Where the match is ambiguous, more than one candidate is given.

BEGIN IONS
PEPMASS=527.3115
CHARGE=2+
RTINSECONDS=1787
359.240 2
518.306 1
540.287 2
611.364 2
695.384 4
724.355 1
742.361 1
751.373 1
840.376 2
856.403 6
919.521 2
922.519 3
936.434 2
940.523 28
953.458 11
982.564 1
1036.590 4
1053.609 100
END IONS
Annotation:
y3 +ARL 359.240
b7 695.384
b9 +AR 922.519
precursor-H2O++ 518.306
Shortlist:
  GPRAALEARL	about even
Measured neutral mass: 1052.608 Da

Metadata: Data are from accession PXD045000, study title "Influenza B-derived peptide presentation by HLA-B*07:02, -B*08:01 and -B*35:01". Taxon: Homo sapiens. The sample: strain: C1R.B*07:02; material: B-lymphoblastoid cells; genotype: transfected with HLA-B*07:02; treatment: uninfected; extract: HLA class I peptides immunopurified with W6/32 antibody; fraction: pool 6. The experiment did not involve protease digestion of the sample. Analysis was carried out on Q Exactive.